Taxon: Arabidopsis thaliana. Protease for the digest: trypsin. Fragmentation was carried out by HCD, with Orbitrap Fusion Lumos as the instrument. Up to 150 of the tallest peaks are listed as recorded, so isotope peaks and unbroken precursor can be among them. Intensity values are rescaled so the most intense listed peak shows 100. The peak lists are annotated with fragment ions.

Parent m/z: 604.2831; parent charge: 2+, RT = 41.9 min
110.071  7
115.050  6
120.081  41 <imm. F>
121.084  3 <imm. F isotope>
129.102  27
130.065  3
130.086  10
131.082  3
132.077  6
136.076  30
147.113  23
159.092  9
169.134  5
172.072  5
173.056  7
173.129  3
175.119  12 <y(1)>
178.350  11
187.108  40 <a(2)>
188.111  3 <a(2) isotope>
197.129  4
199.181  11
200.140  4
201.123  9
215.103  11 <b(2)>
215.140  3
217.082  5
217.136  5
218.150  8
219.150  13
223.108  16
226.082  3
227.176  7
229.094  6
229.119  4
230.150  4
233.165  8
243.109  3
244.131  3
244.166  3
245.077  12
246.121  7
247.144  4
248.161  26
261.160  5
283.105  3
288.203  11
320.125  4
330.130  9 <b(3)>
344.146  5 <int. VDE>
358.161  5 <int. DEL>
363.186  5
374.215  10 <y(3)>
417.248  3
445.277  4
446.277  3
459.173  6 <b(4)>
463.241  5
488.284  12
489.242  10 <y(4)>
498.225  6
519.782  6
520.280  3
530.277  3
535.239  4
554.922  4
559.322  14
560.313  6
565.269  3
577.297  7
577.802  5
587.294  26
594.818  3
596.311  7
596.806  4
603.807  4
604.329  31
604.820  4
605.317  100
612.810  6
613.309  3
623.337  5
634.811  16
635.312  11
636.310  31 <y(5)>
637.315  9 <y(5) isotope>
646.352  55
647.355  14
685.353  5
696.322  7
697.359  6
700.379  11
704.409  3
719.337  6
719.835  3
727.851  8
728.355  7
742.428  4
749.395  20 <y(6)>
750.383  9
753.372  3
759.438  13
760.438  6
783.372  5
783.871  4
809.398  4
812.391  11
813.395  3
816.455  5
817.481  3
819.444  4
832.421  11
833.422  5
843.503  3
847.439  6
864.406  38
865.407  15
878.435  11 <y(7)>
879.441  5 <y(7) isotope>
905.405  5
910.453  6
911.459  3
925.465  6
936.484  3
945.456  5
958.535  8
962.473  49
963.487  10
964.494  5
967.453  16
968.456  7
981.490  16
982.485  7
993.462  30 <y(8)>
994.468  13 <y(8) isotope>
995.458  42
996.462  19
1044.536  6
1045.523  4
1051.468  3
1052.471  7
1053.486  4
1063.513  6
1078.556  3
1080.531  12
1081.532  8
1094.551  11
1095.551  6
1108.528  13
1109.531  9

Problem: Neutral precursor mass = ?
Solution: 1206.552 Da, found by subtracting 1.00728 from the m/z and multiplying the difference by 2.

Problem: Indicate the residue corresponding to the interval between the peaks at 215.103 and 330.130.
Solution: The step is 115.027; aspartate (D) has residue mass 115.027 and matches it.

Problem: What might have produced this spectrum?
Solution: DVDELFDQAR, probability 0.99
Probable second peptide in the scan: ILATLGFTDEK (2+, m/z 604.33): y(1) 147.11, b(2) 227.18, y(6) 696.32, b(8) 817.48, y(8) 910.45, y(9) 981.49